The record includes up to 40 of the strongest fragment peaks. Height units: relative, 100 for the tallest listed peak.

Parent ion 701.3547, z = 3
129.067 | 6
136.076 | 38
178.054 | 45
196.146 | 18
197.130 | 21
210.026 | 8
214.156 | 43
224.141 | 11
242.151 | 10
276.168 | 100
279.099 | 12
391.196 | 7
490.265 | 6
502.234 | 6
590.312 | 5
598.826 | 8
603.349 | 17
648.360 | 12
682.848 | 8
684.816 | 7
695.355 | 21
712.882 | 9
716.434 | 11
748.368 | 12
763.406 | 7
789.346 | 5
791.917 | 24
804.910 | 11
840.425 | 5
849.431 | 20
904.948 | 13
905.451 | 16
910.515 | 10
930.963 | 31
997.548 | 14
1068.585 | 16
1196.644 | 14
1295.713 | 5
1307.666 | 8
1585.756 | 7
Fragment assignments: 276.168 = y2; 391.196 = y3; 490.265 = y4; 603.349 = y5; 716.434 = y6; 910.515 = y7; 997.548 = y8; 1068.585 = y9; 1196.644 = y10; 598.826 = y10++; 1295.713 = y11; 648.360 = y11++; 712.882 = y12++; 763.406 = y13++; 791.917 = y14++; 849.431 = y15++; 930.963 = y16++; 242.151 = b2; 590.312 = y10-NH3++; 840.425 = y15-H2O++; 224.141 = b2-H2O; 502.234 = b4-H2O; 789.346 = b7-H2O; 684.816 = b12-H2O++; 904.948 = b16-H2O++; 214.156 = a2; 695.355 = p-H2O+++; 279.099 = internal-YD; 136.076 = immonium Y; 905.451 = b16-H2O++ isotope
Candidate peptides: {"QIYDGTEVQASH(+57.02)ILVDTR": 0.90}
Theoretical neutral mass: 2101.0440 Da
Error: -0.8 ppm
Share of listed intensity explained: 78%
From protein: peptidylprolyl isomerase (surA, Q1PW67)
Position in protein: 185-202
Neutral mass: 2101.042 Da
Order not fixed by the main ion series: Q1-I2, T17-R18

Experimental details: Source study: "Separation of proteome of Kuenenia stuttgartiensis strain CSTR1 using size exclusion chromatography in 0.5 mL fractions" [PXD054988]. The sample was sourced from Candidatus Kuenenia stuttgartensis. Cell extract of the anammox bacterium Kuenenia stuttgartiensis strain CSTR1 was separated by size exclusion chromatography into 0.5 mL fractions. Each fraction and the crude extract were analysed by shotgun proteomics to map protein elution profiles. Cleaved with trypsin. The peptide ions were fragmented by HCD; the mass spectrometer was Orbitrap Fusion.